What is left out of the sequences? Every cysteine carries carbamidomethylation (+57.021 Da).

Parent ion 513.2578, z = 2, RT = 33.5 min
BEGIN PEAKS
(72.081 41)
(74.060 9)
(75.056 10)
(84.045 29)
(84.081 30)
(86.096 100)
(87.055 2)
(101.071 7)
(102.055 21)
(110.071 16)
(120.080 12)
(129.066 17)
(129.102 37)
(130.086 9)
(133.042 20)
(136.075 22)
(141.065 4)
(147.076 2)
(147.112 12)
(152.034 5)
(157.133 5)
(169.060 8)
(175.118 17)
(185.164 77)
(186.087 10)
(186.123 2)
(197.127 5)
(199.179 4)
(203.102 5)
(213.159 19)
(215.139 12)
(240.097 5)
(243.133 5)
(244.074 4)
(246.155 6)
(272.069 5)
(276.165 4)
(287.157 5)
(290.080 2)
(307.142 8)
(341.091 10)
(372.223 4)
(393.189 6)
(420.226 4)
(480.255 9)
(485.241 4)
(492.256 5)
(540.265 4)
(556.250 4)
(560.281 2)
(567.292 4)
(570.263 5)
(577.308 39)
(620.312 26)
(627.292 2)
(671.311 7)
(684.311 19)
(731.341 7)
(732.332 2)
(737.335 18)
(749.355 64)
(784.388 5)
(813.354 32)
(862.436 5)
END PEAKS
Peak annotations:
175.12,y1 +R
246.16,y2 +A
393.19,y3 +M[+15.9949]
556.25,y4 +Y
627.29,y5 +A
684.31,y6 +G
813.35,y7 +E
213.16,b2 +VI
492.26,y4-64
620.31,y6-64
749.36,y7-64
862.44,y8-64
185.16,a2
72.08,imm. V
84.05,imm. E-18
86.10,imm. L/I
102.06,imm. E
136.08,imm. Y
Best candidate: VIEGAYM[+15.9949]AR, very high
Calculated monoisotopic mass: 1024.5012 Da
Precursor error: -0.1 ppm
Share of listed intensity explained: 55%
Backbone bonds with an ion: 7 of 8
From protein: Dihydrolipoamide acetyltransferase component of pyruvate dehydrogenase complex (MEDL_43426, A0A8S3TA35)
Location: 465-473
Precursor neutral mass: 1024.501 Da

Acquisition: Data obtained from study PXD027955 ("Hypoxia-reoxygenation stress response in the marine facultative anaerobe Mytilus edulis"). The sample is from Mytilus edulis. Experimental condition: material: digestive gland mitochondria; extract: phosphoprotein enrichment; treatment: normoxic control. Peptides were produced with trypsin as the protease. The experiment used Q Exactive as its mass spectrometer.